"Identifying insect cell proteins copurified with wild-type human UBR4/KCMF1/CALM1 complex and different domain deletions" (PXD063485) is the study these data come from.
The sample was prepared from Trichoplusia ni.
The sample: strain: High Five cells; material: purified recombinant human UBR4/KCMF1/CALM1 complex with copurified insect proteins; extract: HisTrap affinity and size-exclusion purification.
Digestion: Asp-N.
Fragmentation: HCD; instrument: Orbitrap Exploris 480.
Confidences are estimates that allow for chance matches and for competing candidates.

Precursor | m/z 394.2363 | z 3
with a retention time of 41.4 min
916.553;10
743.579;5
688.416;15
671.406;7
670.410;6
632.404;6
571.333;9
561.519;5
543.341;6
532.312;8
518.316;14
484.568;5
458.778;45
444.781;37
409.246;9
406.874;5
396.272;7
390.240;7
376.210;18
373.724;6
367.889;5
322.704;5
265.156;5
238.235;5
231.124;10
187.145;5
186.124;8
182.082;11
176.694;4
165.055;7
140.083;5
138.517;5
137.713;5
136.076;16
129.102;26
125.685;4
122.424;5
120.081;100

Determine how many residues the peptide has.
Residues: 11.

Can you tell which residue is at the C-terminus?
Residue: valine (V).

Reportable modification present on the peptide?
No reportable modification.

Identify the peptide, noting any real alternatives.
AGKHVPRAVFV
P(correct): 99%

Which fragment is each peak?
120.081: b3-H2O++; 186.124: internal GK; 265.156: y2; 373.724: b7++; 376.210: b4-H2O; 409.246: b8++; 458.778: b9++; 518.316: y9-NH3++; 532.312: b10++; 571.333: internal PRAVF; 688.416: y6; 916.553: b9

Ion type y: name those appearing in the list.
y2 and y6.

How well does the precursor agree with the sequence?
Calculated m/z 394.2365 implies an error of -0.5 ppm.

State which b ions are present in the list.
b7, b8, b9 and b10.

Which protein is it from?
Tubulin alpha chain (LOC113497986, A0A2H4WW89), residues 58 to 68; the same sequence is also encoded elsewhere (other genes: 1).